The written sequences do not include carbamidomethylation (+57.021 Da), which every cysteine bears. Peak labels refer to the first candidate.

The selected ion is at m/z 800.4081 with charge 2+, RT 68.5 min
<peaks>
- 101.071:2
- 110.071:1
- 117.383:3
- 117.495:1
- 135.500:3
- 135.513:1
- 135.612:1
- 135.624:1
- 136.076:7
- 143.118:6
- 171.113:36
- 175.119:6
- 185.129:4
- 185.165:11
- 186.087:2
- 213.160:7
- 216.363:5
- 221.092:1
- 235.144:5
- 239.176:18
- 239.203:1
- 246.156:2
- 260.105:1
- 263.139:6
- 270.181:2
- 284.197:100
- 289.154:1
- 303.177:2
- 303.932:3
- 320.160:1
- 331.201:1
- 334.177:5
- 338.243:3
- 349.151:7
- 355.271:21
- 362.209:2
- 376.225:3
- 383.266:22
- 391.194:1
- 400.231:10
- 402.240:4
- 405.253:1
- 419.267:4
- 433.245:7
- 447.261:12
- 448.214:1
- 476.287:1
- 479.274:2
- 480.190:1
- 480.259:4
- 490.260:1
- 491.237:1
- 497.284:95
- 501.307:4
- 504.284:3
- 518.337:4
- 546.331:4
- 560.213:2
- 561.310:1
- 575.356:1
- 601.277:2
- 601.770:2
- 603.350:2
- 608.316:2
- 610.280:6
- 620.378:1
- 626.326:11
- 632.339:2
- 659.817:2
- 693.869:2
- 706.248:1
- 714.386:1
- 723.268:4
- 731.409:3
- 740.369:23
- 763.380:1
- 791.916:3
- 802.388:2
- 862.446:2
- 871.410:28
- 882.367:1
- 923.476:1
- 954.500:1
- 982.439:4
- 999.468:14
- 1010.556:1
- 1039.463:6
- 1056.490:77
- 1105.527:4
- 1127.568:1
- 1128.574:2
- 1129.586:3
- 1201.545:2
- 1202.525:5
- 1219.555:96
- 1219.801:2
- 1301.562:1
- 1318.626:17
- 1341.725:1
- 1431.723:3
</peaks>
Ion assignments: nothing assigned
Peptide call: unassigned

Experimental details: The sample was prepared from Mus musculus. Conditions of this sample: genotype: wild type; health: healthy. Proteins were digested with trypsin. Precursors were fragmented using HCD; instrument: Q Exactive HF-X.